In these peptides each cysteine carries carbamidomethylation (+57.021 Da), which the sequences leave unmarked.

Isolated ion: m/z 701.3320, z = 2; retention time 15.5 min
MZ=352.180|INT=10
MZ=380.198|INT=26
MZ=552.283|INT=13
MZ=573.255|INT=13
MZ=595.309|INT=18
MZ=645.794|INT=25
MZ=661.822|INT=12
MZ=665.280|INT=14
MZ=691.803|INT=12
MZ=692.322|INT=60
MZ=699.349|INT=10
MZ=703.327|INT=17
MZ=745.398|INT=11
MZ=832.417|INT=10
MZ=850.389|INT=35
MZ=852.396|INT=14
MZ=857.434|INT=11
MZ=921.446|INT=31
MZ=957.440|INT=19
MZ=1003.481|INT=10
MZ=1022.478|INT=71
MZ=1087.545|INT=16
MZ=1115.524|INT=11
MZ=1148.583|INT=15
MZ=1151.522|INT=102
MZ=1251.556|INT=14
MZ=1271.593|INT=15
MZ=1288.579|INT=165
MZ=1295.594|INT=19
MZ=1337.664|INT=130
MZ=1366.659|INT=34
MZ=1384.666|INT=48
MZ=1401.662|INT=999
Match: LHETAFM[Oxidation]GN[Ammonia-loss]GLGR - very low, 35%
What each peak is: 380.198 = b3; 552.283 = b5; 692.322 = p-18^2+; 699.349 = b6; 703.327 = y7; 850.389 = y8; 857.434 = y9-64; 921.446 = y9; 1022.478 = y10; 1151.522 = y11; 1288.579 = y12; 1401.662 = p

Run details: Organism: Phytophthora nicotianae. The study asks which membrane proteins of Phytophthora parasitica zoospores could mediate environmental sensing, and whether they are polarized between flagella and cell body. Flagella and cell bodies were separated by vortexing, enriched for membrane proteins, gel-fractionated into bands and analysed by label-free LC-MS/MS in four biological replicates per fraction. Conditions of this sample: material: zoospore flagella membrane fraction; time: zoospore stage; medium: V8 liquid medium, then 2% water agar for 7 days, zoospores released in water; extract: membrane-enriched (Mem-PER), SDS-PAGE gel band in-gel tryptic digest. Digested with trypsin. Mass spectrometer: timsTOF Pro.